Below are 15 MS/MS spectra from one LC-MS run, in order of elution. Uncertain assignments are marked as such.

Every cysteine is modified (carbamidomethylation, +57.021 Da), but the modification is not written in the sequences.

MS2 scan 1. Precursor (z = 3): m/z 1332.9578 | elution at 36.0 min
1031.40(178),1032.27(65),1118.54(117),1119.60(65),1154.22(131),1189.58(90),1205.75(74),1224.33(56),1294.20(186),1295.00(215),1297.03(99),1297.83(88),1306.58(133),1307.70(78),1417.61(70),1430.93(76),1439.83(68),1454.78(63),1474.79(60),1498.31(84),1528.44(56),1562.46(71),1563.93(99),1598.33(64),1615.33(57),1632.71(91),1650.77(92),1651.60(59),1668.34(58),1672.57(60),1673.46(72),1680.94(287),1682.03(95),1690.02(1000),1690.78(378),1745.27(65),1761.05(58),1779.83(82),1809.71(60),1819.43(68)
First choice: DSSAKEPSAKSGEEKSAPSSEKQSKETSSPSNVSGEERG selected as M+1 - 0.90
Formula: C159H263N49O71
Monoisotopic mass: 3994.8475 Da
Residues whose order the peaks leave open: D1-E6, P7-A9, G12-E14, K15-S16, P18-Q23, K25-E26, P30-G39
Peak identities:
- 1690.02: y_33++
- 1680.94: y_33-H2O++
- 1031.40: y_10
- 1306.58: y_13
- 1154.22: y_22++
- 1118.54: y_11
- 1563.93: y_15
- 1297.03: y_25++
- 1650.77: y_16
- 1189.58: y_23++
- 1498.31: y_29++
- 1307.70: y_13 M+1
- 1205.75: y_12
- 1562.46: y_30++
- 1439.83: b_28++
- 1032.27: y_10 M+1
- 1119.60: y_11 M+1
- 1454.78: y_28++
- 1651.60: y_16 M+1

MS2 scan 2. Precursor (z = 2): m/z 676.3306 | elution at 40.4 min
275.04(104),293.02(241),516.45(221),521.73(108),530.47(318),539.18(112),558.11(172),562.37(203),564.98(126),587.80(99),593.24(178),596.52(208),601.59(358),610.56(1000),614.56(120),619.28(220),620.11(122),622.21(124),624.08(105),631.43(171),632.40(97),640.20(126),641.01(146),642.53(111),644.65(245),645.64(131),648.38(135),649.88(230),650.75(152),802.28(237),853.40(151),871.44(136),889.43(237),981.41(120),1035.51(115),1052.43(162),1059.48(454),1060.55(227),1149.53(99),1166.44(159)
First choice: GKNAQRFSGLCN - 0.99
Formula: C55H90N20O18S
Monoisotopic mass: 1350.6463 Da
Error: +0.3 ppm
Peptide ends: one end was not made by the enzyme
Residues whose order the peaks leave open: G1-K2, R6-F7, G9-L10
Peak identities:
- 610.56: b_11++
- 1059.48: b_10
- 530.47: b_10++
- 293.02: y_2
- 889.43: b_8
- 802.28: b_7
- 1060.55: b_10 M+1
- 1052.43: y_9
- 1166.44: y_10
- 853.40: y_7
- 871.44: b_8-H2O
- 981.41: y_8
- 275.04: y_2-H2O

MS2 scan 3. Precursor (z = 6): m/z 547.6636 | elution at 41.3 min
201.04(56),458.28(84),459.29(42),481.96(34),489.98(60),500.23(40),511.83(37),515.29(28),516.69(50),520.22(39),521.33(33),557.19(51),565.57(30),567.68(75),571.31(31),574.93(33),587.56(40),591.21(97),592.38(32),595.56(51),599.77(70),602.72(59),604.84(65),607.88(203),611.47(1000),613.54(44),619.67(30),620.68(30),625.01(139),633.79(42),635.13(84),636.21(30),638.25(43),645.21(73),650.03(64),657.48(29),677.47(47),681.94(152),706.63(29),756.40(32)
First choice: DLTVRTVTKKQRNKNTKQTRVVKVSVPR selected as M+1 - 0.85
Formula: C140H255N49O41
Monoisotopic mass: 3278.9375 Da
Residues whose order the peaks leave open: D1-K17, Q18-V24, S25-R28
Peak identities:
- 635.13: y_11++
- 458.28: y_4
- 201.04: a_2

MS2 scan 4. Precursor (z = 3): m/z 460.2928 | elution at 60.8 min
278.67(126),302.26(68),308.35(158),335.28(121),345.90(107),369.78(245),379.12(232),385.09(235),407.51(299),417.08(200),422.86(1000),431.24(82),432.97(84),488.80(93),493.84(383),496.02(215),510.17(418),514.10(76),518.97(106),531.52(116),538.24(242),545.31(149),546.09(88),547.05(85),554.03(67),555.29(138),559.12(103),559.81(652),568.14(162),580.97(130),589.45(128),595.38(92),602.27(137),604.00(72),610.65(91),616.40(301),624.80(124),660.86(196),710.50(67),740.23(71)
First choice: RRIENPRIVLL - 0.75
Peak identities:
- 568.14: b_9++
- 555.29: b_4
- 335.28: b_5++
- 710.50: y_6

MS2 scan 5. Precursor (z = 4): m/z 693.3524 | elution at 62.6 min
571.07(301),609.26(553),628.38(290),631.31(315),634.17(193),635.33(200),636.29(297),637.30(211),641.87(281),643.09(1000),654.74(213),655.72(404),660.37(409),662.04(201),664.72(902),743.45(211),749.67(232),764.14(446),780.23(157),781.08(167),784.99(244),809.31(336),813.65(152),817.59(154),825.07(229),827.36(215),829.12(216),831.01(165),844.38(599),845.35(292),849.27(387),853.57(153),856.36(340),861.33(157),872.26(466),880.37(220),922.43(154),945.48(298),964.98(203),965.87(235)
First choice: DRGEKMFEQ(deam)YAAAAKKTPSKTLQGN - 0.55 / DR(cit)GEKMFEQYAAAAKKTPSKTLQGN - 0.20 / DRGEKMFEQYAAAAKKTPSKTLQGN selected as M+1 - 0.10
Peak identities under the best match:
- 643.09: b_17+++ or b_10++
- 844.38: y_8
- 660.37: y_6
- 849.27: b_15++
- 945.48: y_9
- 845.35: y_8 M+1
- 825.07: y_16++
- 827.36: y_8-NH3
- 743.45: y_15++

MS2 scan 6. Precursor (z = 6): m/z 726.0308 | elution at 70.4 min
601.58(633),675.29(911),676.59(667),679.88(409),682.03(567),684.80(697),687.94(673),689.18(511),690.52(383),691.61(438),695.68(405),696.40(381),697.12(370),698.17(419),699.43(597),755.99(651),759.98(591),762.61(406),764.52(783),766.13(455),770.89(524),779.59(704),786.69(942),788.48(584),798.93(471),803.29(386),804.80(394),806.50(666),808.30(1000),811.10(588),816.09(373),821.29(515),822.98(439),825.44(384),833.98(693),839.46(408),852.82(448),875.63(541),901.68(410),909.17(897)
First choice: DDTKVAHACLVSPEAMKKLTPQEWSQKVCHSIGGRSGGKG selected as M+1 - 0.40 / DDTKVAHACLVSPEAMKKLTPQEWSQ(deam)KVCHSIGGRSGGKG - 0.10
Peak identities under the best match:
- 675.29: y_8
- 788.48: y_9
- 875.63: y_10

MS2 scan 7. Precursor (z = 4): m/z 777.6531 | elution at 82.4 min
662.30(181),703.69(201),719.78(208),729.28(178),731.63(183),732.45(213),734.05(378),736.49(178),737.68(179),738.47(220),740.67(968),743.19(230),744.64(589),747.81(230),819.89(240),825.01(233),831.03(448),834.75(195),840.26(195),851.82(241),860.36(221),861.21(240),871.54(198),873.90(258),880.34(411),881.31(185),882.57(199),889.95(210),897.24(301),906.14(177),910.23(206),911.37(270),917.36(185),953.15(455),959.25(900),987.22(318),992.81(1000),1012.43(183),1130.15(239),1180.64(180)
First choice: DEIMKPLSSGESLPKKEEEVTKSPSFTL selected as M+1 - 0.90
Formula: C136H224N32O48S
Monoisotopic mass: 3105.5791 Da
Residues whose order the peaks leave open: D1-K5, P6-L13, P14-V20, T21-F26
Peak identities:
- 992.81: b_27+++
- 959.25: b_26+++
- 831.03: y_23+++
- 880.34: y_8
- 734.05: b_14-H2O++
- 743.19: b_14++ or b_20+++
- 860.36: y_15++
- 917.36: y_16++ or y_25+++
- 881.31: y_8 M+1

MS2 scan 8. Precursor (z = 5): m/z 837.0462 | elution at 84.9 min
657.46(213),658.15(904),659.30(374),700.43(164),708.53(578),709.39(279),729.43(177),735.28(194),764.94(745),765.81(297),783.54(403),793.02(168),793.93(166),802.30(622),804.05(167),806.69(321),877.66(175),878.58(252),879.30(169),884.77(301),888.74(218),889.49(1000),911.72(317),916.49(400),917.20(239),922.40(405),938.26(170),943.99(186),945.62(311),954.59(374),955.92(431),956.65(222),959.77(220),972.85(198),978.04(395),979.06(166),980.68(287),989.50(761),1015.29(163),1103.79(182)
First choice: DMSRAASICQQAIDKGIKTKSLFTITPGSEQVRATLTR selected as M+2 - 0.85
Formula: C177H304N54O58S2
Monoisotopic mass: 4178.1940 Da
Residues whose order the peaks leave open: D1-Q11, I13-K18, T19-K20, S21-T24, T26-R38
Peak identities:
- 922.40: b_25+++
- 978.04: y_27+++
- 954.59: y_26+++
- 884.77: b_24+++
- 735.28: b_20+++
- 1103.79: y_20++
- 700.43: y_6-NH3

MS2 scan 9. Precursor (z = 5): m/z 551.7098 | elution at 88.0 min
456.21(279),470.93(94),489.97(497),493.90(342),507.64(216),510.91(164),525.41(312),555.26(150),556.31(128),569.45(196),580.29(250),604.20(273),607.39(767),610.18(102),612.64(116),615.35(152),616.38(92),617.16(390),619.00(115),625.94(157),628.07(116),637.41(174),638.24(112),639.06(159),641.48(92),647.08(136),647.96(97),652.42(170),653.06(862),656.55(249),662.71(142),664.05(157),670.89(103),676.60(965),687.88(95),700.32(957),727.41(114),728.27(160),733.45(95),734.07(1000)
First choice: DRALVTAAHLASRYLTSRRLPDSAI selected as M+1 - 0.90
Formula: C119H201N39O36
Monoisotopic mass: 2752.5096 Da
Residues whose order the peaks leave open: D1-L4, L10-R19, L20-I25
Peak identities:
- 734.07: y_20+++
- 676.60: y_18+++
- 700.32: y_19+++
- 653.06: y_17+++
- 607.39: y_16+++
- 456.21: b_4
- 615.35: y_6
- 555.26: b_5
- 727.41: b_7

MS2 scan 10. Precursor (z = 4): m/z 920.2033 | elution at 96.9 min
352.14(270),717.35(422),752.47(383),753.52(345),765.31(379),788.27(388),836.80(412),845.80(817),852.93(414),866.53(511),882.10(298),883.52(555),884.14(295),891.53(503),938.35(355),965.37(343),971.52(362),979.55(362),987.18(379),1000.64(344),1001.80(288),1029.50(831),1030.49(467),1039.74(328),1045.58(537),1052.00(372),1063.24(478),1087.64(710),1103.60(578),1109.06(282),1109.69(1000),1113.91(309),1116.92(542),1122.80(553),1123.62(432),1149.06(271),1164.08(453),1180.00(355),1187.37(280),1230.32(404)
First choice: DVHPWVKKIDTLAAEFPAHTNYLYTSYNASSH selected as M+2 - 0.60 / DVHPWVKKIDTLAAEFPAHTN(deam)YLYTSYNASSH selected as M+1 - 0.30
Peak identities under the best match:
- 1029.50: y_9
- 845.80: b_22+++
- 1103.60: b_9
- 1122.80: y_20++
- 866.53: y_8
- 1030.49: y_9 M+1
- 788.27: b_14++
- 752.47: b_13++
- 987.18: y_17++
- 765.31: y_7
- 971.52: b_25+++
- 1109.06: y_29+++
- 1149.06: y_30-NH3+++ or y_30-H2O+++
- 352.14: b_3

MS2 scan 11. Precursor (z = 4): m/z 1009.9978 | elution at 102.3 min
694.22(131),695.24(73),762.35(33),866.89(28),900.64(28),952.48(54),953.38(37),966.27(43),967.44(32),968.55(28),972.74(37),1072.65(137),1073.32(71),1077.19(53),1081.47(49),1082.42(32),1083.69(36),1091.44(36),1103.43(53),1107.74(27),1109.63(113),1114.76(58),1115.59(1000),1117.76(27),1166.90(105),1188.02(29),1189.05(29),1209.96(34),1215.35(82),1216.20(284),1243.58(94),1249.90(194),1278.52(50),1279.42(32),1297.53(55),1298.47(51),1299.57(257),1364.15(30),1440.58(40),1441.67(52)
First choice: DRLTFEGFDTEEPEAQLNPKRKIWEAIQPGFTSGE selected as M+1 - 0.80 / DRLTFEGFDTEEPEAQLN(deam)PKRKIWEAIQPGFTSGE - 0.05
Peak identities under the best match:
- 1249.90: y_22++ or y_33-H2O+++
- 1072.65: b_27+++
- 694.22: y_7
- 1215.35: b_31+++
- 695.24: y_7 M+1
- 1081.47: b_9
- 966.27: b_8
- 1440.58: b_12
- 972.74: y_17++
- 762.35: b_6
- 1082.42: b_9 M+1
- 967.44: b_8 M+1

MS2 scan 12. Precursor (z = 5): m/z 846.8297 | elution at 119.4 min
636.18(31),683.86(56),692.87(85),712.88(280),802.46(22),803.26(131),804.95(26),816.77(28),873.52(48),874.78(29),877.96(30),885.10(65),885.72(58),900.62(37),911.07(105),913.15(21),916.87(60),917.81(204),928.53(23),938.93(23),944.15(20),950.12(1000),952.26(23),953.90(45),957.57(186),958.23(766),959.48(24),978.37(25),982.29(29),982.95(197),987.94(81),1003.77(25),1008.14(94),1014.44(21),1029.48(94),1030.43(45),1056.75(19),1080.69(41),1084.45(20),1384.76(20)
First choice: DSTVYQERYQIPEAETIIRGTLRYQGFPEFIHCLV selected as M+1 - 0.55
Peak identities:
- 1014.44: y_8

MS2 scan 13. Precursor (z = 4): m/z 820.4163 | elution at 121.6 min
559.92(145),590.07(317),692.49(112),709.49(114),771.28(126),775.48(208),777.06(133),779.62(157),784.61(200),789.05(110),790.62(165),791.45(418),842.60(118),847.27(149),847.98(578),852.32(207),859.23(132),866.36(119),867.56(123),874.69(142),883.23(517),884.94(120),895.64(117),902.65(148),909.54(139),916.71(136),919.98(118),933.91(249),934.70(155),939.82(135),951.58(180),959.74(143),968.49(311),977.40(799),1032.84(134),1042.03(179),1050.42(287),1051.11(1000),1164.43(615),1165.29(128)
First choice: DHSEVINGVNLFSTAIYEVANNAKGLSRTTG selected as M+1 - 0.15 / DHSEVINGVNLFSTAIYEVANN(deam)AKGLSRTTG - 0.10 / DHSEVINGVNLFSTAIYEVAN(deam)NAKGLSRTTG - 0.10
Peak identities under the best match:
- 977.40: y_19++
- 1164.43: y_22++
- 883.23: y_17++
- 590.07: b_11++
- 1050.42: y_20++
- 933.91: y_18++
- 852.32: b_8
- 951.58: b_9
- 919.98: b_26+++
- 709.49: y_14++

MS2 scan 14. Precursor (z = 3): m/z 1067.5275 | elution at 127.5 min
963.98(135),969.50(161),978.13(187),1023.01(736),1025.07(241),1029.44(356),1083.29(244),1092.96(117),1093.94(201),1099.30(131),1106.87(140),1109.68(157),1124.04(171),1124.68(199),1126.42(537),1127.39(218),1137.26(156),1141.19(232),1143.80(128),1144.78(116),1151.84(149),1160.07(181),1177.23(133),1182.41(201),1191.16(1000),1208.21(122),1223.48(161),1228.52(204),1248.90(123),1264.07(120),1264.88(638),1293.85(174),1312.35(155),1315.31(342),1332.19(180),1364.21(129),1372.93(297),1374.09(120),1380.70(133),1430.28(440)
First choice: DPEDDTFESPITAEYLKFLN(deam)KITREEV - 0.60
Peak identities:
- 1191.16: y_20++
- 1264.88: y_21++
- 1126.42: y_19++
- 1430.28: y_24++
- 1029.44: y_26+++
- 1315.31: y_22++
- 1372.93: y_23++
- 1083.29: y_18++
- 1228.52: b_11-H2O or b_21++
- 978.13: y_16++

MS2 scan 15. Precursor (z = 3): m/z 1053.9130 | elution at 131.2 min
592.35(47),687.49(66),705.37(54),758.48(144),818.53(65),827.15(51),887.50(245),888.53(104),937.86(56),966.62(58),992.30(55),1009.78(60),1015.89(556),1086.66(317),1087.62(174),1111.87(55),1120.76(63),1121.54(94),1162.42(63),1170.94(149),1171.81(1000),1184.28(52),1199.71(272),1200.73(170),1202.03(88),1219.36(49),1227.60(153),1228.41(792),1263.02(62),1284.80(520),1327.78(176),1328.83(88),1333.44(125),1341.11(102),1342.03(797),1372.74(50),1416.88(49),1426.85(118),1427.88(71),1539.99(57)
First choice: DFSKNLITEETVELLVKLAKEANVEGLR selected as M+1 - 0.55
Peak identities:
- 1086.66: y_10
- 1199.71: y_11
- 887.50: y_8
- 1327.78: y_12
- 1087.62: y_10 M+1
- 1200.73: y_11 M+1
- 1227.60: y_22++ or b_22-H2O++
- 758.48: y_7
- 1426.85: y_13
- 888.53: y_8 M+1
- 1341.11: y_24++
- 1328.83: y_12 M+1
- 1427.88: y_13 M+1
- 818.53: b_7
- 1120.76: y_20++
- 1162.42: y_21-H2O++
- 966.62: y_26+++
- 1539.99: y_14
- 1111.87: y_20-H2O++
- 705.37: b_6
- 827.15: y_15++
- 592.35: b_5

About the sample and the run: The sample under study is from Schizosaccharomyces pombe OY26. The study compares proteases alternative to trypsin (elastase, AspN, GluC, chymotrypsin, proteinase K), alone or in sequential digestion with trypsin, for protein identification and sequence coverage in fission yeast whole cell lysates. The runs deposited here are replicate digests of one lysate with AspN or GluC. Recorded for this sample: strain: oy26; material: whole cell lysate; extract: in-gel digest with AspN. The digest was prepared with Asp-N. Acquisition details: instrument LTQ Orbitrap Elite, fragmentation CID. Fragment m/z values are accurate only to about 0.5.